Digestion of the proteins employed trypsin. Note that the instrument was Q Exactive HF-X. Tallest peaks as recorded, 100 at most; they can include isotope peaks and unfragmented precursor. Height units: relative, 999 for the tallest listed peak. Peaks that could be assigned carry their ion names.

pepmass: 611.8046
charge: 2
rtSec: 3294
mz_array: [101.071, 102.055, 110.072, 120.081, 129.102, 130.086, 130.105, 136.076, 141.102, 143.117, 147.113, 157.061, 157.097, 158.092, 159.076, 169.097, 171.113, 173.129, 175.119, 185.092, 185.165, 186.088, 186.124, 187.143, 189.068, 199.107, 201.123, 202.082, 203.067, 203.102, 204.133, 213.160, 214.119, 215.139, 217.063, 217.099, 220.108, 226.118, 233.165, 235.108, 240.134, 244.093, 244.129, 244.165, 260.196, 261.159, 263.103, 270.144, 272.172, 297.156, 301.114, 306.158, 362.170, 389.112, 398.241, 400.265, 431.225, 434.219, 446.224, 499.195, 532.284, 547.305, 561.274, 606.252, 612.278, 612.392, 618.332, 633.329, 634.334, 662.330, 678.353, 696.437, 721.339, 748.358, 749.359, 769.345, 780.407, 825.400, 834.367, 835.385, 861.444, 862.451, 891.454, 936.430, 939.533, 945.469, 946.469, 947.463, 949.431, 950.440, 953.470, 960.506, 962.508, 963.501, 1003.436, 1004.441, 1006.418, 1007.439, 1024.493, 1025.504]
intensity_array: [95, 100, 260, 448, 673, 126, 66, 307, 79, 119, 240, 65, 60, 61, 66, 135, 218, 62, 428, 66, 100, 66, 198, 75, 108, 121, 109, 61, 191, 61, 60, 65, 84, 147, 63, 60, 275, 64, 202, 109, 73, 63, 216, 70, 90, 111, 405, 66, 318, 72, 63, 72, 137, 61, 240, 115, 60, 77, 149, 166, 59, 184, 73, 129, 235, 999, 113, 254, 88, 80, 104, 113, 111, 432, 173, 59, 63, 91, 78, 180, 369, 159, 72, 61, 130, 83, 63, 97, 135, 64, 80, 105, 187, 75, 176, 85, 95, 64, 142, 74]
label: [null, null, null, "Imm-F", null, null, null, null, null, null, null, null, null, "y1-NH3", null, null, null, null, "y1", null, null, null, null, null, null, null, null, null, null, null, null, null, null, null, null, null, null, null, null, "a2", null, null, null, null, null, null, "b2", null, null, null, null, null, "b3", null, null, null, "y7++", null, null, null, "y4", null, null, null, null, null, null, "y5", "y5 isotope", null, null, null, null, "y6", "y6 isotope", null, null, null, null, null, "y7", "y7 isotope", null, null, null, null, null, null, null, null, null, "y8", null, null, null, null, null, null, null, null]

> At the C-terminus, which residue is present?
Arginine, i.e. R.

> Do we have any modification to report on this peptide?
No, none.

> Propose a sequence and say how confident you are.
FDVIDTNKDR 0.99